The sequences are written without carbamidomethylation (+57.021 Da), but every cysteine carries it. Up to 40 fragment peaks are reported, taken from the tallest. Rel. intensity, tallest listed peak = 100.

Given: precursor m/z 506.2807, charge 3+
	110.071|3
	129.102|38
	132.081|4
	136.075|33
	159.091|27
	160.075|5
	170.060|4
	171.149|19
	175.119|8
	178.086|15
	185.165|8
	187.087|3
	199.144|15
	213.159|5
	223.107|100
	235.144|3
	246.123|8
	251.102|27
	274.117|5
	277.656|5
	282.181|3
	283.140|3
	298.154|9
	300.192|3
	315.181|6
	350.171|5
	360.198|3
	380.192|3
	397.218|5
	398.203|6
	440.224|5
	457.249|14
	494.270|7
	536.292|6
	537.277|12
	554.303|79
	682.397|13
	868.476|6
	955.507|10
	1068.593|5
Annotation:
175.119,y1 +R
360.198,y3 +GQ
457.249,y4 +P
554.303,y5 +P
277.656,y5 2+
682.397,y6 +K
868.476,y7 +W
955.507,y8 +S
1068.593,y9 +L
251.102,b2 +SY
350.171,b3 +V
440.224,y4-NH3
537.277,y5-NH3
223.107,a2
171.149,internal VV-CO
185.165,internal VL-CO
199.144,internal VV
213.159,internal VL
246.123,internal SW-CO
274.117,internal SW
282.181,internal VLS-H2O
283.140,internal PGQ
300.192,internal VLS
315.181,internal WK
380.192,internal PPGQ
136.075,immonium Y
159.091,immonium W
Suggested sequence: SYVVLSWKPPGQR [secure]
Calculated mass: 1515.8198 Da; Precursor mass error: +0.3 ppm; Intensity explained: 80%; Bonds covered: 10 of 12; From protein: Myomesin-1 (Myom1, Q62234); Residues: 632-644; Taxon: Mus musculus; Observed mass: 1515.820 Da; Order not fixed by the main ion series: S1-Y2, G11-Q12

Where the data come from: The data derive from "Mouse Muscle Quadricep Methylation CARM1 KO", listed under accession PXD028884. Sampled organism(s): Mus musculus. Sample details: material: quadriceps muscle; genotype: CARM1 muscle knockout; extract: monomethyl arginine immunoaffinity enrichment. Digestion enzyme: trypsin. Spectra were recorded on Q Exactive HF using HCD fragmentation.